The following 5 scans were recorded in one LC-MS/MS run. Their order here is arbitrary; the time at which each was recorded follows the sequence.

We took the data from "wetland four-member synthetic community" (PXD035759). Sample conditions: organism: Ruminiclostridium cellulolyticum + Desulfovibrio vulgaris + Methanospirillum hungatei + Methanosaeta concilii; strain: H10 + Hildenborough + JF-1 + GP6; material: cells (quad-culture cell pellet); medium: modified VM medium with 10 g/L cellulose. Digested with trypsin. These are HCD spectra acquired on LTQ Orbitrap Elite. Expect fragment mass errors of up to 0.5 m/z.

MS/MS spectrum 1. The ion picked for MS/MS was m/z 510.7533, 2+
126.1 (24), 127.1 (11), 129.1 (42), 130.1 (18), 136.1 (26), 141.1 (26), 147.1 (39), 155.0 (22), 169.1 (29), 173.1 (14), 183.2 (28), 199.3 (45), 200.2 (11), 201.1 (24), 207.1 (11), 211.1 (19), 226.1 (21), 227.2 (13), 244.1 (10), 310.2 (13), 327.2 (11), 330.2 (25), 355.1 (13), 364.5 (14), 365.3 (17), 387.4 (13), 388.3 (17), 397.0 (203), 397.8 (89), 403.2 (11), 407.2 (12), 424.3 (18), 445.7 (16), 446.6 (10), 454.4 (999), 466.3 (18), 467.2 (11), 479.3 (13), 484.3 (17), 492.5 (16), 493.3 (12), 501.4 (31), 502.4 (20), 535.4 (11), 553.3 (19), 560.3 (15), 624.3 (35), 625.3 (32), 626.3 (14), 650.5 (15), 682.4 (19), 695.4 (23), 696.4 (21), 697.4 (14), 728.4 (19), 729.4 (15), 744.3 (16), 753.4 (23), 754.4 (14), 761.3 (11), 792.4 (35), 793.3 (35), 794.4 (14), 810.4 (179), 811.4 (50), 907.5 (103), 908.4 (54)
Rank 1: IPGAEENYK (99%)
Labelled peaks: 129.1 -> y1-H2O, 136.1 -> imm Y, 147.1 -> y1, 183.2 -> a2, 397.0 -> y7-H2O++, 454.4 -> y8++, 753.4 -> y6, 754.4 -> y6 isotope, 792.4 -> y7-H2O, 810.4 -> y7, 811.4 -> y7 isotope, 907.5 -> y8, 908.4 -> y8 isotope
Recorded at 13.5 min

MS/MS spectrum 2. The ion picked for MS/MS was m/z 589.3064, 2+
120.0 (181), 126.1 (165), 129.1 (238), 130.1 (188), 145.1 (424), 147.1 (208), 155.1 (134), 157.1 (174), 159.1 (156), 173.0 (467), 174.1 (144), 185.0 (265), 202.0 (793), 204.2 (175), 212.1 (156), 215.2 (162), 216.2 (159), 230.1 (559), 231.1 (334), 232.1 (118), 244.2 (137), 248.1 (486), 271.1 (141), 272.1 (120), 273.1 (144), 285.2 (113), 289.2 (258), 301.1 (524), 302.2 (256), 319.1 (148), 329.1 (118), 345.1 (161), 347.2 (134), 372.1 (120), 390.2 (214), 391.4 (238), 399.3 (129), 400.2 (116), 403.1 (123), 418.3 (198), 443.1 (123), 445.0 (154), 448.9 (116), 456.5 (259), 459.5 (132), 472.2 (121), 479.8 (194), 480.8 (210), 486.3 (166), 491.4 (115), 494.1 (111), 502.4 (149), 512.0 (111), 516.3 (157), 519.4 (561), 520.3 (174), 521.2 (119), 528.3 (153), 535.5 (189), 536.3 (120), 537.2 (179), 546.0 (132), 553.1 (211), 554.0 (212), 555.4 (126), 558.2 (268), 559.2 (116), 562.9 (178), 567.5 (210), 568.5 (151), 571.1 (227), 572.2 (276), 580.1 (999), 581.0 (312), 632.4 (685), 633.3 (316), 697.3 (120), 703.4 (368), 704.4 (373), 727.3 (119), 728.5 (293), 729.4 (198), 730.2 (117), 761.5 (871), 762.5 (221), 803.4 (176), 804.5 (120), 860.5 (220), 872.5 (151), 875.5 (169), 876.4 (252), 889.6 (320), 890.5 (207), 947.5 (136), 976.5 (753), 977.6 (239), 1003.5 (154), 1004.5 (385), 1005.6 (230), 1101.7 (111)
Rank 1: SNSQEITAVTK (99%)
Labelled peaks: 129.1 -> y1-H2O, 147.1 -> y1, 185.0 -> b2-NH3, 202.0 -> b2, 248.1 -> y2, 271.1 -> b3-H2O, 289.2 -> b3, 347.2 -> y3, 399.3 -> b4-H2O, 418.3 -> y4, 519.4 -> y5, 520.3 -> y5 isotope, 580.1 -> precursor-H2O++, 632.4 -> y6, 633.3 -> y6 isotope, 761.5 -> y7, 762.5 -> y7 isotope, 872.5 -> y8-NH3, 889.6 -> y8, 890.5 -> y8 isotope, 976.5 -> y9, 977.6 -> y9 isotope
Recorded at 13.5 min

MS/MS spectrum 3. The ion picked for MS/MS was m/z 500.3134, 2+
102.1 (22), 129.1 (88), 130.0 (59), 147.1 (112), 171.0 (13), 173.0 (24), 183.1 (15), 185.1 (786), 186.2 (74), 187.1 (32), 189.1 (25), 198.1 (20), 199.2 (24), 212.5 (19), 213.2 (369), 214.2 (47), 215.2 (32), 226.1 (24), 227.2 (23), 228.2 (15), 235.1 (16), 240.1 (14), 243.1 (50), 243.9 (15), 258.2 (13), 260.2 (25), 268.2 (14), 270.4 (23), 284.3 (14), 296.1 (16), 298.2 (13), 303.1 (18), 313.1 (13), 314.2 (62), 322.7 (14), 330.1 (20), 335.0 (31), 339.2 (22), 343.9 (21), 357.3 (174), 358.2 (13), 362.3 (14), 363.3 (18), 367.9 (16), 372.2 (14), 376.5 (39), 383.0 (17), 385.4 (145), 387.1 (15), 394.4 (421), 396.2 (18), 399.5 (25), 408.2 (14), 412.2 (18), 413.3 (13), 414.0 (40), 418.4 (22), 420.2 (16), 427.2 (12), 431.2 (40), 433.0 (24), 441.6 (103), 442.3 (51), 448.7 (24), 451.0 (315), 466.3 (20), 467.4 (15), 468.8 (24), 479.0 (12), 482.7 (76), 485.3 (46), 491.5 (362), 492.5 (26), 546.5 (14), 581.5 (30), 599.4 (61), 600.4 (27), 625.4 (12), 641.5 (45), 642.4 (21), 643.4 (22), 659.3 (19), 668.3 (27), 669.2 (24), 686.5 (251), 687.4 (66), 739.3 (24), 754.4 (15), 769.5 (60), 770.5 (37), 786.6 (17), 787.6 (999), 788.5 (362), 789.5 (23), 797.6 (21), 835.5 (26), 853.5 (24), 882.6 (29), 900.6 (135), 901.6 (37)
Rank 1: VLTSNKPLK (99%)
Labelled peaks: 129.1 -> y1-H2O, 147.1 -> y1, 185.1 -> a2, 213.2 -> b2, 260.2 -> y2, 314.2 -> b3, 339.2 -> y3-H2O, 357.3 -> y3, 358.2 -> y3 isotope, 385.4 -> y7-H2O++, 394.4 -> y7++, 441.6 -> y8-H2O++, 451.0 -> y8++, 485.3 -> y4, 491.5 -> precursor-H2O++, 599.4 -> y5, 600.4 -> y5 isotope, 643.4 -> b6, 686.5 -> y6, 687.4 -> y6 isotope, 769.5 -> y7-H2O, 787.6 -> y7, 788.5 -> y7 isotope, 835.5 -> b8-H2O, 853.5 -> b8, 882.6 -> y8-H2O, 900.6 -> y8, 901.6 -> y8 isotope
Recorded at 16.3 min

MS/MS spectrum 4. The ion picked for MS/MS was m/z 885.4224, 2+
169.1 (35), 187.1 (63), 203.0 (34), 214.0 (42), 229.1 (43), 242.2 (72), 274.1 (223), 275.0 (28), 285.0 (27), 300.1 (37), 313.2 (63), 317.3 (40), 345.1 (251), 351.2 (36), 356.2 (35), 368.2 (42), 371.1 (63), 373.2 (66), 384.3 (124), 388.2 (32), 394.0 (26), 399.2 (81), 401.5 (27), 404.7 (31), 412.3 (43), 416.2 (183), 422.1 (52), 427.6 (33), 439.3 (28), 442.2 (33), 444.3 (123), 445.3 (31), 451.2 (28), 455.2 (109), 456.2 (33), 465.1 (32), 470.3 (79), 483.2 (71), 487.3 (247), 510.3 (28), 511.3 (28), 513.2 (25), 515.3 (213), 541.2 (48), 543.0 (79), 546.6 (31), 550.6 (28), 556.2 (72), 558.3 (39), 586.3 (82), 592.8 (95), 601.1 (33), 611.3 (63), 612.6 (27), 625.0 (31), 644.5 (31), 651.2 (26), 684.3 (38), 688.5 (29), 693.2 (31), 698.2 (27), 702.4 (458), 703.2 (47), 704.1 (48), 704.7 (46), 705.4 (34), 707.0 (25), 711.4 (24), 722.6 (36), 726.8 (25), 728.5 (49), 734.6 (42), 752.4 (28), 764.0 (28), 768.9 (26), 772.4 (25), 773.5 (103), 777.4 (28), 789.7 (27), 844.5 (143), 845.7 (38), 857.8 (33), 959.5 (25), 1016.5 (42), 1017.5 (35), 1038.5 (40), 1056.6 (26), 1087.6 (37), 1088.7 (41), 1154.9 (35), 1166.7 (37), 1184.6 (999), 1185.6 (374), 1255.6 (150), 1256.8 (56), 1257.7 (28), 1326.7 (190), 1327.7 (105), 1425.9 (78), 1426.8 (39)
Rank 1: AAMAVAAPAGDAAPAEEEK (99%)
Labelled peaks: 274.1 -> b3, 345.1 -> b4, 388.2 -> y3-NH3, 416.2 -> a5, 444.3 -> b5, 445.3 -> b5 isotope, 487.3 -> a6, 515.3 -> b6, 558.3 -> a7, 586.3 -> b7, 592.8 -> y12++, 684.3 -> y6-H2O, 702.4 -> y6, 773.5 -> y7, 844.5 -> y8, 845.7 -> y8 isotope, 959.5 -> y9, 1016.5 -> y10, 1087.6 -> y11, 1184.6 -> y12, 1185.6 -> y12 isotope, 1255.6 -> y13, 1326.7 -> y14, 1327.7 -> y14 isotope
Recorded at 22.1 min

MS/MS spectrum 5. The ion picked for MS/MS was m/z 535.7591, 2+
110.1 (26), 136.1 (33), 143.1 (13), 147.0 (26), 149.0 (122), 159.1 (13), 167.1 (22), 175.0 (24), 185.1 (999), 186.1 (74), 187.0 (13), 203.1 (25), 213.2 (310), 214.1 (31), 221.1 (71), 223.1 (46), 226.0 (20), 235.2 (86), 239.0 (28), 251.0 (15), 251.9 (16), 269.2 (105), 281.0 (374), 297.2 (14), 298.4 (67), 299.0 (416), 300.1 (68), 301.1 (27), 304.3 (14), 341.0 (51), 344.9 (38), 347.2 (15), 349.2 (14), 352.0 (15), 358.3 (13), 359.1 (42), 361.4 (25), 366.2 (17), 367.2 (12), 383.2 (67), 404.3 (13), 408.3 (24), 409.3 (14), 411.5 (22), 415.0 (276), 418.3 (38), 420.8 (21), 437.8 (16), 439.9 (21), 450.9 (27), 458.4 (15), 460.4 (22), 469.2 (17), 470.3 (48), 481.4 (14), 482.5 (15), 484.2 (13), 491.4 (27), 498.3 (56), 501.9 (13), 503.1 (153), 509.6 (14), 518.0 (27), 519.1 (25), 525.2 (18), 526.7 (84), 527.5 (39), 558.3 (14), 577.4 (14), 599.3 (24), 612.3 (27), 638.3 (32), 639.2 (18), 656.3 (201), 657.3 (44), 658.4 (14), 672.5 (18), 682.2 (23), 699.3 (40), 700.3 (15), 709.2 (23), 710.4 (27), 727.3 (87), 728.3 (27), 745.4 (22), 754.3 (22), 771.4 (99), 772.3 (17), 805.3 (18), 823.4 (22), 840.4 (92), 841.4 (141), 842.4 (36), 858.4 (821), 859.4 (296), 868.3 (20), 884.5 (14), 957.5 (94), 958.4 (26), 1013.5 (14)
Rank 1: LVSDGTDNHL (99%)
Labelled peaks: 110.1 -> imm H, 185.1 -> a2, 213.2 -> b2, 269.2 -> y2, 383.2 -> y3, 498.3 -> y4, 526.7 -> precursor-H2O++, 599.3 -> y5, 638.3 -> y6-H2O, 639.2 -> y6-H2O isotope, 656.3 -> y6, 657.3 -> y6 isotope, 754.3 -> y7-NH3, 771.4 -> y7, 772.3 -> y7 isotope, 840.4 -> y8-H2O, 841.4 -> y8-NH3, 842.4 -> y8-NH3 isotope, 858.4 -> y8, 859.4 -> y8 isotope, 957.5 -> y9, 958.4 -> y9 isotope
Recorded at 16.7 min